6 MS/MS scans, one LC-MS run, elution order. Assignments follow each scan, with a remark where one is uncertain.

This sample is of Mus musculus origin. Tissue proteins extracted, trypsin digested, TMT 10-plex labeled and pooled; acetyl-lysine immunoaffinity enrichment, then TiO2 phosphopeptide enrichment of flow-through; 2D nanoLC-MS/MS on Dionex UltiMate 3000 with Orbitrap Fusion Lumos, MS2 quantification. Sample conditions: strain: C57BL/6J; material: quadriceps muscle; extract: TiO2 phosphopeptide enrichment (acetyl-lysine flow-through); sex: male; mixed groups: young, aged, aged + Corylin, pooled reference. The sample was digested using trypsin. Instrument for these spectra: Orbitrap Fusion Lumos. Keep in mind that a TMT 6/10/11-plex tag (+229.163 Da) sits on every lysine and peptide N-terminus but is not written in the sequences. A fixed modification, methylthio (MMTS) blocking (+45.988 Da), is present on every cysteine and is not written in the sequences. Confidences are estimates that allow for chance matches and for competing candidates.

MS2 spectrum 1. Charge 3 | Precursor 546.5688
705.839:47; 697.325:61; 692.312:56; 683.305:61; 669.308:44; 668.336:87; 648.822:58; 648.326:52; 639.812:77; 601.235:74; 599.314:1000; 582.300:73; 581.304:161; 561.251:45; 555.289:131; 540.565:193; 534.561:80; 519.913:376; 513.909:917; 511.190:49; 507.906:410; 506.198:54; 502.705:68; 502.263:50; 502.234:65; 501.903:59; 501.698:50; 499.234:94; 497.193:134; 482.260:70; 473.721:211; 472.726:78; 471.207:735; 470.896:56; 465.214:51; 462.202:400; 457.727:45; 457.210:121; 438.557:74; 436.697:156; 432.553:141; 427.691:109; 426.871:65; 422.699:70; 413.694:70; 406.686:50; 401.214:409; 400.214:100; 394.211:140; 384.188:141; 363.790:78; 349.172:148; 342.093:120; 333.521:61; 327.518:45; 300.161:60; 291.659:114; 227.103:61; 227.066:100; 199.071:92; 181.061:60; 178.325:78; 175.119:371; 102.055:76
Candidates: unassigned

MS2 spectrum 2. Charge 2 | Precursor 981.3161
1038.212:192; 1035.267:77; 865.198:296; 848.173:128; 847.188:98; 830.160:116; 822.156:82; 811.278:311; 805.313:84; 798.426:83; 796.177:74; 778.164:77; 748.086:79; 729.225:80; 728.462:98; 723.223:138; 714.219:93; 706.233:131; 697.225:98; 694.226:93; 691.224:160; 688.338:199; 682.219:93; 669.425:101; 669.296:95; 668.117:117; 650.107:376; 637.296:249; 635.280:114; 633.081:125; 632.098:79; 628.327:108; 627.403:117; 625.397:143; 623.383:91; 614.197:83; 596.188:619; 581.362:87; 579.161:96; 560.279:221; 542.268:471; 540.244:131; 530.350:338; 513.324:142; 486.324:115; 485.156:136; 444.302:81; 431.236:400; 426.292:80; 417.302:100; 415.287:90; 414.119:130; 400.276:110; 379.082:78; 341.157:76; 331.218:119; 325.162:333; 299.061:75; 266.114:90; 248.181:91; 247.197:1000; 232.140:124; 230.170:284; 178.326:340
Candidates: unidentified

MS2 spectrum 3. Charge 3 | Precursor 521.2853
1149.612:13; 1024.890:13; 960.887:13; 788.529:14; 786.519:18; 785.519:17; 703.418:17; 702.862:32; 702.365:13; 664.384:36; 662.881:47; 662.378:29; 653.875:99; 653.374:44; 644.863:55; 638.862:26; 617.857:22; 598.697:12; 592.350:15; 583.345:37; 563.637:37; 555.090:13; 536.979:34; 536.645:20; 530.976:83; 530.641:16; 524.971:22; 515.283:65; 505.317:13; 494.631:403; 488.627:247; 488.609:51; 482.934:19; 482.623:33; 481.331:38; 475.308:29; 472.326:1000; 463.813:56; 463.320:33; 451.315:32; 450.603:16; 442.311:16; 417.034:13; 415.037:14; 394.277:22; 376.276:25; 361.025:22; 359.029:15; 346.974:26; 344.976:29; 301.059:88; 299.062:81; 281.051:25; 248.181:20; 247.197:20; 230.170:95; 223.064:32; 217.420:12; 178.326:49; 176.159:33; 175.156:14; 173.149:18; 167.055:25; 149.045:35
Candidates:
#1 S(+79.97)SEKSEK - 65%
#2 SS(+79.97)EKSEK - 5%
#3 other - 30%
Localization is not certain.
Annotated peaks (first sequence):
ion	m/z
y1	376.276
y2	505.317
y3	592.350
y4 2+	475.308
y6 2+	583.345
precursor-H3PO4 3+	488.627
precursor-H2O 3+	515.283
intact tag	230.170

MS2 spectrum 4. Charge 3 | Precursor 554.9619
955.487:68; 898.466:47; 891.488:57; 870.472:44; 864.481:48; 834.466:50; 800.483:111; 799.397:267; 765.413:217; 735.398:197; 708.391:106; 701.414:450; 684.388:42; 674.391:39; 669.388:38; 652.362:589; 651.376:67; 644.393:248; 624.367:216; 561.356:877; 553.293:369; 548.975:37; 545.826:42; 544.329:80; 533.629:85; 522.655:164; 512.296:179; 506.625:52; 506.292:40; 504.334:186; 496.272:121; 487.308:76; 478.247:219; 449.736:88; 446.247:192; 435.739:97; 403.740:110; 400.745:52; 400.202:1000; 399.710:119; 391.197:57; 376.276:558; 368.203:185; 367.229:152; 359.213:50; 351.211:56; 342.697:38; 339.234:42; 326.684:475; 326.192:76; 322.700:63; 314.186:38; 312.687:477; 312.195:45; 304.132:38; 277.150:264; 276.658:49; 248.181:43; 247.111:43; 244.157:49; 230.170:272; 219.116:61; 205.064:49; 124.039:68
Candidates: no confident match

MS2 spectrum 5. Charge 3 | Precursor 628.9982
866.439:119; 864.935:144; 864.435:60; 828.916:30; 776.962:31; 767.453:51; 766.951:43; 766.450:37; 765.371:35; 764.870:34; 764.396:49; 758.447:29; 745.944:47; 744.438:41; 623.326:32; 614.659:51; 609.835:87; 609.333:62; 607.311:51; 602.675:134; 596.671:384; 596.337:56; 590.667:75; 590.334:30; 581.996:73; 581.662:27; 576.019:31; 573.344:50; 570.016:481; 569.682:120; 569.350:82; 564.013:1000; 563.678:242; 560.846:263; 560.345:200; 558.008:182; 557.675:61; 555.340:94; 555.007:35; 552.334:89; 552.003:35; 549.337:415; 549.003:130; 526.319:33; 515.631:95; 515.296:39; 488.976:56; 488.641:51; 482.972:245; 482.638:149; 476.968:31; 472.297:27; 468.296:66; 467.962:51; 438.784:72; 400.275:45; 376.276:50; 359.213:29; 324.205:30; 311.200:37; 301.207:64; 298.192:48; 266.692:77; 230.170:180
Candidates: no confident match

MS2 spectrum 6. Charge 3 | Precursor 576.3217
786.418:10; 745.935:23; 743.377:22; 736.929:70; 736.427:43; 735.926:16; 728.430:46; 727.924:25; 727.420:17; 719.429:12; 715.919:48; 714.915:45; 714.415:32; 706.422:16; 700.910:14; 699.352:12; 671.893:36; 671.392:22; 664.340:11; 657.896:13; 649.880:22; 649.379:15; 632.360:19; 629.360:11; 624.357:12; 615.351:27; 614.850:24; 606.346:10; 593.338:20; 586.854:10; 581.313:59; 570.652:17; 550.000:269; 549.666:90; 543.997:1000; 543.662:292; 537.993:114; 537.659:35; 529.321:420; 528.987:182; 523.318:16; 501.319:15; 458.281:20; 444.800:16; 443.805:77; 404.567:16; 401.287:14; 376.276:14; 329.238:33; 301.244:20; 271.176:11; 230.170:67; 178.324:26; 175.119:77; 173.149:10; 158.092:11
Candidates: not identified